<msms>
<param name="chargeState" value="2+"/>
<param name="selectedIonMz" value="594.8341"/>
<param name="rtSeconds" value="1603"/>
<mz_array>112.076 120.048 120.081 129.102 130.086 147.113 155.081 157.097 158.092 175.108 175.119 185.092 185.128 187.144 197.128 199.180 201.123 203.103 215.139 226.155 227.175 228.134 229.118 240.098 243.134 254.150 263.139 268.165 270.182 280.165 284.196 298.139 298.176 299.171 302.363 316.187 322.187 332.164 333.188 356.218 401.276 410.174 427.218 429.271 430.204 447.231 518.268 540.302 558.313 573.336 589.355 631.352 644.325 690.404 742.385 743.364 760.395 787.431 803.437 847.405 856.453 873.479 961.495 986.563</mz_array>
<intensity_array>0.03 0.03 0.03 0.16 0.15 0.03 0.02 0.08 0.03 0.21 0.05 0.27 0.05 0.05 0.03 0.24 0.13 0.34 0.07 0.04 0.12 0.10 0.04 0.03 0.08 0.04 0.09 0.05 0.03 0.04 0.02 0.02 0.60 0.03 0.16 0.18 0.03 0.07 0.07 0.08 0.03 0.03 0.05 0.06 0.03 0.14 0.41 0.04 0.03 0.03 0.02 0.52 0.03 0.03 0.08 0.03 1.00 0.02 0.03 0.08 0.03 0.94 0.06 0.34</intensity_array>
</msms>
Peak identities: 175.119 = y1 +R; 333.188 = y3 +GT; 447.231 = y4 +N; 518.268 = y5 +A; 631.352 = y6 +I; 760.395 = y7 +E; 873.479 = y8 +I; 986.563 = y9 +I; 203.103 = b2 +TT; 316.187 = b3 +I; 429.271 = b4 +I; 558.313 = b5 +E; 158.092 = y1-NH3; 430.204 = y4-NH3; 742.385 = y7-H2O; 743.364 = y7-NH3; 856.453 = y8-NH3; 185.092 = b2-H2O; 298.176 = b3-H2O; 540.302 = b5-H2O; 175.108 = a2; 401.276 = a4; 185.128 = int. IA; 187.144 = int. TI-CO; 197.128 = int. TI-H2O; 199.180 = int. II-CO; 215.139 = int. TI; 227.175 = int. II; 243.134 = int. IE; 299.171 = int. IAN; 356.218 = int. IIE
Candidates, best first:
* TTIIEIANGTR - high
Chemical formula: C50H89N15O18
Calculated mass: 1187.6510 Da
Mass error: +2.2 ppm
Share of listed intensity explained: 77%
Bonds covered: 8 of 10
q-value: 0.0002
Specificity: one end was not made by the enzyme

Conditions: The sample material stems from Legionella pneumophila. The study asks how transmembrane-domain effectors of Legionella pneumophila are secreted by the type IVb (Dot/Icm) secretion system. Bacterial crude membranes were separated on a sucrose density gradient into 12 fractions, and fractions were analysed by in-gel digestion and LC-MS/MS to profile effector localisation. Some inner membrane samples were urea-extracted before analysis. Enzyme used for proteolysis: trypsin. The instrument was Q Exactive, and the fragmentation method was HCD.